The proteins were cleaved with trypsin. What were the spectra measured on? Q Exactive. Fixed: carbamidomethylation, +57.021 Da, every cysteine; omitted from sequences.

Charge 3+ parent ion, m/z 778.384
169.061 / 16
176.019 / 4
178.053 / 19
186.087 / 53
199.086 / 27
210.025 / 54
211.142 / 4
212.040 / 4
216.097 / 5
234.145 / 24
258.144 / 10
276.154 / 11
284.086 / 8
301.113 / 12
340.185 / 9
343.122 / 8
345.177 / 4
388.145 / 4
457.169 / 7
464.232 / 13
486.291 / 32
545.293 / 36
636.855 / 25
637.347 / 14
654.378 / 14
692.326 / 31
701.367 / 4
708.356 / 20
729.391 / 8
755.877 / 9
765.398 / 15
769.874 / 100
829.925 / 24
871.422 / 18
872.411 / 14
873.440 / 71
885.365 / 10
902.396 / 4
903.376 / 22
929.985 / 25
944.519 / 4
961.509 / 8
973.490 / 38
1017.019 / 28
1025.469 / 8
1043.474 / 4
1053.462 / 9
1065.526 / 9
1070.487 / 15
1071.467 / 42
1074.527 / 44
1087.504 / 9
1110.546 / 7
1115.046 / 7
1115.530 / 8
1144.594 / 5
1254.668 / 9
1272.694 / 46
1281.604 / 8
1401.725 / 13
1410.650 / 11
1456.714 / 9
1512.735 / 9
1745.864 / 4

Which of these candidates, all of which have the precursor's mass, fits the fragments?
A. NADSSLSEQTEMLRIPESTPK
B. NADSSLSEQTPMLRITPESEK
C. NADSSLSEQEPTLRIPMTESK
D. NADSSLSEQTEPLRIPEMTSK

C, namely NADSSLSEQEPTLRIPMTESK. Matching b and y ions: 13 for A, 14 for B, 19 for C and 16 for D.

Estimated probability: 0.99
Fragment ions: y2 = 234.145; y4 = 464.232; y6 = 692.326; y8 = 961.509; y11 = 1272.694; y11(2+) = 636.855; y12 = 1401.725; y12(2+) = 701.367; y13(2+) = 765.398; y14(2+) = 829.925; y15 = 1745.864; y15(2+) = 873.440; y16(2+) = 929.985; y17(2+) = 973.490; y18(2+) = 1017.019; y19(2+) = 1074.527; b2 = 186.087; b3 = 301.113; b4 = 388.145; y3-H2O = 345.177; y11-H2O = 1254.668; y19-H2O(2+) = 1065.526; b2-NH3 = 169.061; b3-NH3 = 284.086; b5-H2O = 457.169; int(IP) = 211.142